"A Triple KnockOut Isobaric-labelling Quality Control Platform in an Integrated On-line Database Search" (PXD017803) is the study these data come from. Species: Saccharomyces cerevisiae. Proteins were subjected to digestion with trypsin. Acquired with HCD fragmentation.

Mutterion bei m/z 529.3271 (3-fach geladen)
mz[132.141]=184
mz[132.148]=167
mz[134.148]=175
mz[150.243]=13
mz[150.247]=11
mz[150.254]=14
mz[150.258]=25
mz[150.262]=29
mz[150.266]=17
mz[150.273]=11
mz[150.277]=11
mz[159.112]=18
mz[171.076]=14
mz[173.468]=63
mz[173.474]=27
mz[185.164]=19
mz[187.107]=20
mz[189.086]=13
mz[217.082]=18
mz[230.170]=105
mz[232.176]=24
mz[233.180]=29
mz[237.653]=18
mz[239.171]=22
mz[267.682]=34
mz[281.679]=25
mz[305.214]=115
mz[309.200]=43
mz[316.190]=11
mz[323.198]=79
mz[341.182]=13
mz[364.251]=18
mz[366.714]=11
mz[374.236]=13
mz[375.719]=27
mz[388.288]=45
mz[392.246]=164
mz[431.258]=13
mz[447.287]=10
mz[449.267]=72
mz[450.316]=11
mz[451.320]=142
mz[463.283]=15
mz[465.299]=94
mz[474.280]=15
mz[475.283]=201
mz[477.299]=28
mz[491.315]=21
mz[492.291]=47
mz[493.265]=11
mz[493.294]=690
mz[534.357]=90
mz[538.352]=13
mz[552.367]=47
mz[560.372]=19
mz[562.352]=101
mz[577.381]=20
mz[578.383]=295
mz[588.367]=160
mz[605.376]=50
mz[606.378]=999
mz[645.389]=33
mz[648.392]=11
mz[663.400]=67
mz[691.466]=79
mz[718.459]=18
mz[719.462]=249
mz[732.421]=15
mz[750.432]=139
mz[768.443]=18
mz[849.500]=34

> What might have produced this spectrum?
{"[iTRAQ8plex]-STLIVSETK[iTRAQ8plex]": 0.99}

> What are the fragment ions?
- int. VS-CO, 159.112
- int. VS, 187.107
- int. SE-CO, 189.086
- int. SE, 217.082
- y2-H2O 2+, 267.682
- intact tag, 305.214
- a1, 364.251
- y4-H2O 2+, 375.719
- b1, 392.246
- y1, 451.320
- a2, 465.299
- b2-H2O, 475.283
- b2, 493.294
- y2-H2O, 534.357
- y2, 552.367
- a3, 578.383
- b3-H2O, 588.367
- b3, 606.378
- y3-H2O, 663.400
- a4, 691.466
- b4, 719.462
- y4-H2O, 750.432
- y4, 768.443
- y5-H2O, 849.500

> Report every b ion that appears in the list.
b1, b2, b3 and b4.